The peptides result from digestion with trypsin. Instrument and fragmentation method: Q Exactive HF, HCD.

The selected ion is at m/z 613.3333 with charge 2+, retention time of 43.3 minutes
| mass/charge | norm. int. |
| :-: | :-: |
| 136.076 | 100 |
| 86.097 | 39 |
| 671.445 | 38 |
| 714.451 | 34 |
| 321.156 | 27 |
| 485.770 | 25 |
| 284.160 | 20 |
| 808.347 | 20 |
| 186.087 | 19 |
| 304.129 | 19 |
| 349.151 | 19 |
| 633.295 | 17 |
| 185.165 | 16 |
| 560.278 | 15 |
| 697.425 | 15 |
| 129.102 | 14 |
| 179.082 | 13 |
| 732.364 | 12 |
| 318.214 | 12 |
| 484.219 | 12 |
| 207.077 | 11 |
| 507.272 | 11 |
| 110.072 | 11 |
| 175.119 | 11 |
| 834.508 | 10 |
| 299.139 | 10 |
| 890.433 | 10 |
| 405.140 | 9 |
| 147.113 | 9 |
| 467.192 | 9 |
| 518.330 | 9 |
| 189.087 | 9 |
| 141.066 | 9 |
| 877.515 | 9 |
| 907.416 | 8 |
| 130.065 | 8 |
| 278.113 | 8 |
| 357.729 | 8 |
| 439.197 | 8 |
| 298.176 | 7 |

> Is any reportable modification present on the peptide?
Yes, as follows: carbamylation on K10.

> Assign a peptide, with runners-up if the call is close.
GGAYYPVTVK[Carbamyl]K [good, 90%]

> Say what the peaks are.
immonium Y 136.076, y6 714.451, a4 321.156, b3 186.087, b4 349.151, y6-17 697.425, y1-18 129.102, y2 318.214, b9-18 890.433, y1 147.113, y4 518.330, y7 877.515, y6^2 357.729, int. PVT 298.176